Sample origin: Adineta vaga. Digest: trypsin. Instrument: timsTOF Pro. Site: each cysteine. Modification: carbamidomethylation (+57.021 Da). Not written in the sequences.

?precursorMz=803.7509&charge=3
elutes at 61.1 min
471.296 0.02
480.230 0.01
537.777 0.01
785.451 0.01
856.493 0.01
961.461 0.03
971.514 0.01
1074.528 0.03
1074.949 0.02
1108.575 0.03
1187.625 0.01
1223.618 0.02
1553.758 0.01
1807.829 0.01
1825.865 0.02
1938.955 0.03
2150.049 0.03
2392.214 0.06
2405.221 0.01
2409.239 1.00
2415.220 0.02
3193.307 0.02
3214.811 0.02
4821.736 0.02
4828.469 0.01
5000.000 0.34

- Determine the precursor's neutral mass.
  The neutral mass is 2408.231 Da, from (m/z − 1.00728) × 3.

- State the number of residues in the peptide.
  Its length is 21 residues.

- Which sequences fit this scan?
  RLESPCFAIINHDASNLPNLK
Assignment confidence: 0.99
Next best: -

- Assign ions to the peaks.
  2409.239	precursor
1938.955	b17
961.461	b8
1074.528	b9
2150.049	b19
1108.575	y10
1825.865	b16
471.296	y4
1553.758	b13
1187.625	b10
856.493	y8
1807.829	b16-H2O
785.451	y7
971.514	y9
537.777	b9²⁺

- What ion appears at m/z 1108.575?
  Peak m/z 1108.575 -> y10: the last 10 residues (HDASNLPNLK), charge 1+.